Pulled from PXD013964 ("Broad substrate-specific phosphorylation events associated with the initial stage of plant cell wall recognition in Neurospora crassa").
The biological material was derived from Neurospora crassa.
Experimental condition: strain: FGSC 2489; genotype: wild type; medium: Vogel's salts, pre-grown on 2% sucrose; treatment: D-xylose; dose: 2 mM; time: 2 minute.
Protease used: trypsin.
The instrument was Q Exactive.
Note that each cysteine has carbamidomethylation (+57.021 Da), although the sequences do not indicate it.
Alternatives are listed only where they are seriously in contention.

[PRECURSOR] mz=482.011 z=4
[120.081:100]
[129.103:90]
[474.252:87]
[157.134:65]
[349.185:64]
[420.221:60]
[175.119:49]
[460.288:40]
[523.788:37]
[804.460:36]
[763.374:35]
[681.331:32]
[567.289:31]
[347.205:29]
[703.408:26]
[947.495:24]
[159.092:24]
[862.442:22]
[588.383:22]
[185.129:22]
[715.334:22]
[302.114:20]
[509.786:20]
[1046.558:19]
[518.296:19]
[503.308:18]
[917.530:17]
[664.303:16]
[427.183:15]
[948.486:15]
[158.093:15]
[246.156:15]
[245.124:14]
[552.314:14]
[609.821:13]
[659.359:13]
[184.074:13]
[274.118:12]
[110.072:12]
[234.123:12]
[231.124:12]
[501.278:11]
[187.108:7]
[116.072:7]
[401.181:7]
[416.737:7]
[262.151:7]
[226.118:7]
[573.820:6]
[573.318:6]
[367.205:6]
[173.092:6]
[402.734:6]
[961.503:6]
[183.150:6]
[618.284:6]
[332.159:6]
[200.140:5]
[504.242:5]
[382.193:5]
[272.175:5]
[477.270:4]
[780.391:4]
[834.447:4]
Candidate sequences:
1) AIAKHPDVDVVVNFASSR | 99%
Mods: none
Formula: C85H137N25O26
Calculated mass: 1924.0167 Da
Intensity explained: 59%
Protein match: Probable ATP-citrate synthase subunit 1 (B14D6.310, Q8X097)
Order not shown by the fragments: A1-I2, A3-D7
Annotation: y(1) (175.119), y(2) (262.151), y(3) (349.185), y(4) (420.221), y(5) (567.289), y(6) (681.331), y(7) (780.391), b(2) (185.129), b(7)++ (367.205), b(8)++ (416.737), b(9) (947.495), b(9)++ (474.252), b(10) (1046.558), b(10)++ (523.788), b(11)++ (573.318), y(1)-NH3 (158.093), y(2)-NH3 (245.124), y(3)-NH3 (332.159), y(6)-NH3 (664.303), y(7)-NH3 (763.374), y(7)-NH3++ (382.193), y(8)-NH3 (862.442), y(9)-NH3 (961.503), b(5)-H2O (503.308), a(2) (157.134), int AK (200.140), int PDVD (427.183), imm. H (110.072), imm. F (120.081), b(11)++ 13C (573.820)